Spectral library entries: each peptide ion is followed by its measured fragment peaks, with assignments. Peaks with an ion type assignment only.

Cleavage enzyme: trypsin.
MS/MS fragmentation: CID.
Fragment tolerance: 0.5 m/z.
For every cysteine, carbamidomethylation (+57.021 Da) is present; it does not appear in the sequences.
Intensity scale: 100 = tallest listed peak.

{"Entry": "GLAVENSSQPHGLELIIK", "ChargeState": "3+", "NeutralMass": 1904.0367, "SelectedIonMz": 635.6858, "peaks": [[242.1, 12, "b3"], [341.1, 9, "b4"], [510.3, 38, "y9^2+"], [555.4, 11, "y15^3+"], [579.0, 56, "y16^3+"], [617.9, 19, "y11^2+"], [661.4, 17, "y12^2+"], [718.4, 40, "y13^2+"], [774.0, 14, "y14-H2O^2+"], [783.0, 100, "y14^2+"], [832.8, 43, "y15^2+"], [867.8, 31, "y16^2+"]]}
Match confidence: confident

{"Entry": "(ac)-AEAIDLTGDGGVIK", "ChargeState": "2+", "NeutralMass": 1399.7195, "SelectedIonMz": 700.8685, "peaks": [[314.0, 23, "b3"], [427.1, 21, "b4"], [473.1, 16, "y5"], [588.1, 30, "y6"], [645.1, 100, "y7"], [646.1, 44, "y7 isotope"], [655.1, 37, "b6"], [691.9, 59, "precursor-H2O^2+"], [746.1, 37, "y8"], [747.0, 16, "y8 isotope"], [756.2, 76, "b7"], [757.1, 44, "b7 isotope"], [795.1, 15, "b8-H2O"], [957.2, 20, "y10-NH3 or a10"], [974.2, 41, "y10"], [975.2, 28, "y10 isotope"], [985.3, 16, "b10"], [1141.2, 24, "b12"], [1254.2, 29, "b13"], [1255.2, 22, "b13 isotope"]]}
Match confidence: confident

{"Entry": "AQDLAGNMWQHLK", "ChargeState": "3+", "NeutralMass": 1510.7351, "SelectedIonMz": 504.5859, "peaks": [[200.0, 7, "b2"], [542.7, 13, "y9^2+"], [656.8, 100, "y11^2+"]]}
Match confidence: confident

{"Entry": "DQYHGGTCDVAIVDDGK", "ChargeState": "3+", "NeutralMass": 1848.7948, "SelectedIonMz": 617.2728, "peaks": [[434.0, 19, "y4"], [517.6, 20, "b9^2+"], [533.1, 56, "y5"], [534.1, 18, "y5 isotope"], [567.0, 62, "b10^2+"], [596.8, 60, "y11^2+"], [602.7, 100, "b11^2+"], [646.1, 65, "y6"], [647.1, 22, "y6 isotope"], [659.3, 71, "b12^2+"], [708.7, 31, "b13^2+"], [717.2, 98, "y7"], [718.2, 32, "y7 isotope"], [803.7, 12, "y15^2+"]]}
Match confidence: confident

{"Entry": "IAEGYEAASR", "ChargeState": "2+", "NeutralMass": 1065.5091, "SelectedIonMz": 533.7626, "peaks": [[185.0, 28, "b2"], [262.0, 30, "y2"], [333.2, 21, "y3"], [404.1, 47, "y4"], [441.7, 48, "y8^2+"], [524.4, 99, "precursor-H2O^2+"], [696.0, 18, "y6"], [753.1, 57, "y7"], [754.0, 25, "y7 isotope"], [882.1, 100, "y8"], [883.2, 50, "y8 isotope"]]}
Match confidence: confident